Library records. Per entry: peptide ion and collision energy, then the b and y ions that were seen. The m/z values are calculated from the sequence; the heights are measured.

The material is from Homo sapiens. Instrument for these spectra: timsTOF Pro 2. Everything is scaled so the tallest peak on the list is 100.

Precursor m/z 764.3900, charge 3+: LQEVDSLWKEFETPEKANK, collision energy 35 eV
    242.150	26.3 [b2]
    371.193	11.5 [b3]
    660.843	30.0 [y11++]
    686.383	34.0 [y6]
    753.883	39.4 [y12++]
    787.431	31.0 [y7]
    911.455	36.7 [y15++]
    960.989	41.1 [y16++]
    971.483	25.2 [b8]
    1025.510	100.0 [y17++]
    1089.539	32.3 [y18++]
    1192.584	43.8 [y10]

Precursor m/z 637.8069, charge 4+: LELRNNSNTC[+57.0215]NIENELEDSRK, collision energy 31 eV
    243.134	22.8 [b2]
    303.214	21.6 [y2]
    390.246	36.4 [y3]
    414.222	39.6 [b7++]
    495.746	30.8 [y8++]
    505.273	52.8 [y4]
    512.319	44.0 [b4]
    521.767	82.4 [b9++]
    560.267	53.2 [y9++]
    616.810	56.4 [y10++]
    626.362	28.4 [b5]
    634.315	40.4 [y5]
    658.804	50.0 [b11++]
    673.831	100.0 [y11++]
    715.346	25.2 [b12++]
    740.405	28.4 [b6]
    747.400	39.2 [y6]
    753.846	45.2 [y12++]
    779.868	36.8 [b13++]
    804.370	60.8 [y13++]
    827.437	79.2 [b7]
    861.392	34.0 [y14++]
    876.442	17.6 [y7]
    901.410	42.0 [b15++]
    941.480	40.0 [b8]
    990.485	29.6 [y8]
    1042.528	43.6 [b9]
    1119.528	37.6 [y9]
    1232.612	18.8 [y10]
    1316.601	8.8 [b11]
    1346.655	36.8 [y11]

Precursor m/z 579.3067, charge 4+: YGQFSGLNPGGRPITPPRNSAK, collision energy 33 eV
    221.092	23.4 [b2]
    349.151	24.4 [b3]
    385.219	5.6 [y7++]
    496.219	22.7 [b4]
    540.812	29.1 [y10++]
    583.251	3.5 [b5]
    640.273	18.6 [b6]
    647.373	14.5 [y12++]
    666.328	19.0 [b13++]
    672.379	16.7 [y6]
    675.884	36.4 [y13++]
    722.870	12.8 [b14++]
    724.410	100.0 [y14++]
    769.432	34.3 [y7]
    781.432	26.4 [y15++]
    837.974	31.8 [y16++]
    866.484	37.4 [y17++]
    870.447	20.2 [b17++]
    870.479	16.9 [y8]
    910.000	40.7 [y18++]
    983.534	19.8 [y19++]
    983.563	16.5 [y9]
    1080.616	15.1 [y10]

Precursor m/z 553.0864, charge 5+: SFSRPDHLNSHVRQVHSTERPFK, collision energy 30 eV
    414.193	52.0 [b7++]
    432.732	50.0 [y7++]
    501.262	39.4 [y8++]
    547.335	37.8 [y4]
    571.273	48.8 [b10++]
    614.825	28.0 [y10++]
    676.378	22.8 [y5]
    690.321	100.0 [b6]
    692.876	36.2 [y11++]
    777.425	20.5 [y6]
    810.940	61.8 [y13++]
    827.379	20.5 [b7]
    831.416	29.9 [b14++]
    854.456	33.9 [y14++]
    864.457	63.4 [y7]
    911.477	40.2 [y15++]

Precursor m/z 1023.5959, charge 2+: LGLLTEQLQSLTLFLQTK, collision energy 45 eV
    248.160	45.6 [y2]
    284.197	70.2 [b3]
    376.219	49.3 [y3]
    397.281	32.1 [b4]
    489.303	34.0 [y4]
    498.329	36.3 [b5]
    627.371	54.0 [b6]
    636.372	48.8 [y5]
    749.456	43.3 [y6]
    755.430	100.0 [b7]
    850.503	84.7 [y7]
    868.514	36.3 [b8]
    963.587	61.9 [y8]
    996.572	36.7 [b9]
    1050.619	35.4 [y9]
    1083.604	23.7 [b10]
    1178.678	37.2 [y10]
    1196.688	29.8 [b11]
    1291.762	23.3 [y11]
    1297.736	28.4 [b12]
    1419.821	25.6 [y12]
    1548.863	45.1 [y13]
    1649.911	8.8 [y14]

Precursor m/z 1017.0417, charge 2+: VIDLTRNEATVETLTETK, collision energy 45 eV
    478.251	100.0 [y4]
    941.505	93.7 [b8]
    1021.541	52.4 [y9]
    1341.701	96.8 [b12]
    1555.833	30.2 [b14]

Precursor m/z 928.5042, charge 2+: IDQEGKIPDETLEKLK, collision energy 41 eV
    486.219	82.8 [b4]
    517.334	100.0 [y4]
    671.336	79.8 [b6]
    784.420	99.0 [b7]
    860.509	89.9 [y7]
    975.536	84.9 [y8]
    1072.589	84.9 [y9]
    1185.672	41.4 [y10]
    1370.789	58.6 [y12]

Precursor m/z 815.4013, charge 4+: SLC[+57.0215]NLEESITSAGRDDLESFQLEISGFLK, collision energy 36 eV
    361.154	18.6 [b3]
    464.287	37.2 [y4]
    475.197	89.0 [b4]
    551.319	51.0 [y5]
    588.281	68.3 [b5]
    591.332	100.0 [y10++]
    664.403	52.4 [y6]
    717.324	40.0 [b6]
    793.445	76.6 [y7]
    817.378	68.3 [b15++]
    846.366	57.2 [b7]
    874.891	38.6 [b16++]
    906.529	78.6 [y8]
    931.433	62.1 [b17++]
    933.398	57.2 [b8]
    977.499	78.6 [y17++]
    995.955	58.6 [b18++]
    1013.018	55.2 [y18++]
    1034.588	45.5 [y9]
    1039.471	54.5 [b19++]
    1046.482	43.5 [b9]
    1056.534	78.6 [y19++]
    1107.058	61.4 [y20++]
    1113.005	64.2 [b20++]
    1177.034	52.4 [b21++]
    1207.116	68.9 [y22++]
    1234.562	42.1 [b11]
    1336.158	29.0 [y24++]

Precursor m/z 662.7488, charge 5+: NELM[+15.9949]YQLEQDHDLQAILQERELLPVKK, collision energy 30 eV
    244.093	30.3 [b2]
    357.177	21.8 [b3]
    471.329	35.4 [y4]
    491.824	3.7 [y8++]
    504.212	31.0 [b4]
    620.375	86.4 [y10++]
    667.276	28.9 [b5]
    676.917	100.0 [y11++]
    733.459	32.0 [y12++]
    766.820	25.9 [b12++]
    768.977	36.7 [y13++]
    795.334	22.4 [b6]
    823.362	27.9 [b13++]
    908.418	16.0 [b7]
    922.910	35.0 [b15++]
    1015.591	27.2 [y17++]
    1037.461	24.5 [b8]

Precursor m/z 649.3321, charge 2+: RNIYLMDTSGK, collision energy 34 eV
    291.166	12.3 [y3]
    392.214	100.0 [y4]
    507.241	29.0 [y5]
    547.299	29.3 [b4]
    638.281	38.0 [y6]
    660.383	26.8 [b5]
    751.365	21.7 [y7]
    791.423	42.7 [b6]
    906.450	49.6 [b7]
    914.429	60.2 [y8]
    1007.498	25.0 [b8]
    1094.530	51.5 [b9]
    1151.551	24.3 [b10]

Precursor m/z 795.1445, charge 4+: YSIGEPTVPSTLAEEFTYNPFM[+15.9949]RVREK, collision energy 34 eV
    550.251	57.1 [b5]
    596.816	53.3 [y9++]
    728.872	83.2 [y11++]
    748.351	43.5 [b7]
    847.420	51.1 [b8]
    866.927	67.4 [y13++]
    931.449	41.8 [y14++]
    1031.504	20.1 [b10]
    1074.033	87.0 [y17++]
    1117.549	34.2 [y18++]
    1132.552	32.1 [b11]
    1166.076	100.0 [y19++]

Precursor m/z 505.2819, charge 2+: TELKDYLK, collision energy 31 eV
    231.098	100.0 [b2]
    344.182	65.1 [b3]
    472.277	35.6 [b4]
    538.287	69.1 [y4]
    587.304	81.2 [b5]
    666.382	65.8 [y5]
    750.367	54.3 [b6]
    779.466	81.9 [y6]
    863.451	70.5 [b7]
    908.509	26.9 [y7]

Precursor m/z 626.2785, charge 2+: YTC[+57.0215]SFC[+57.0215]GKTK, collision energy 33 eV
    248.160	82.7 [y2]
    265.118	50.3 [b2]
    376.255	75.1 [y3]
    425.149	36.4 [b3]
    433.277	61.9 [y4]
    512.181	50.3 [b4]
    593.308	24.3 [y5]
    740.376	67.0 [y6]
    827.408	100.0 [y7]
    987.439	65.9 [y8]
    1088.486	55.5 [y9]
    1105.444	48.6 [b9]

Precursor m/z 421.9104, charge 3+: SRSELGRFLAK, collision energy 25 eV
    331.172	36.5 [b3]
    393.714	55.8 [b7++]
    402.758	49.8 [y7++]
    460.215	28.2 [b4]
    467.249	33.5 [b8++]
    478.302	46.2 [y4]
    523.791	15.9 [b9++]
    559.309	100.0 [b10++]
    630.321	36.2 [b6]
    691.425	36.9 [y6]